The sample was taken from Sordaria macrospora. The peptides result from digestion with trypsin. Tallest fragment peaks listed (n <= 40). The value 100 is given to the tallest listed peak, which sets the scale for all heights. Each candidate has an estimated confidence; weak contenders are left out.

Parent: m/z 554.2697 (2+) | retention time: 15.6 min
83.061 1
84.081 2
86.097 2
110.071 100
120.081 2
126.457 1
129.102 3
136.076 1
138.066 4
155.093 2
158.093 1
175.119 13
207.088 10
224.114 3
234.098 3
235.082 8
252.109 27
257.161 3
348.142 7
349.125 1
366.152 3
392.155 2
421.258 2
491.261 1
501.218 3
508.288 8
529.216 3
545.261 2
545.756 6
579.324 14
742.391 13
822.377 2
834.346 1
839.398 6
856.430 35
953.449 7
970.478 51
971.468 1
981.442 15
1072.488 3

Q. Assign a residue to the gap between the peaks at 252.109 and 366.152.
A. The gap is 114.043, which matches asparagine (N), residue mass 114.043.

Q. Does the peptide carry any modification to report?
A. Modifications to report: none.

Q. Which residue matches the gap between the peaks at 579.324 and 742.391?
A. The step is 163.067; tyrosine (Y) has residue mass 163.063 and matches it.

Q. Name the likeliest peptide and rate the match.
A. HNNYASFVR
Confidence in the match: very strong

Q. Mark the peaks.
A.
imm H 110.071
y8 970.478
y7 856.430
b2 252.109
y5 579.324
y6 742.391
y1 175.119
y4 508.288
b2-17 235.082
y8-17 953.449
b3-18 348.142
prec-17^2 545.756
y7-17 839.398
b3 366.152
b2-18 234.098
y2-17 257.161
a2 224.114
b4 529.216
a4 501.218
imm F 120.081
prec-18^2 545.261
internal NNY 392.155
y3 421.258
y1-17 158.093
b3-17 349.125
y4-17 491.261
imm Y 136.076
b7 834.346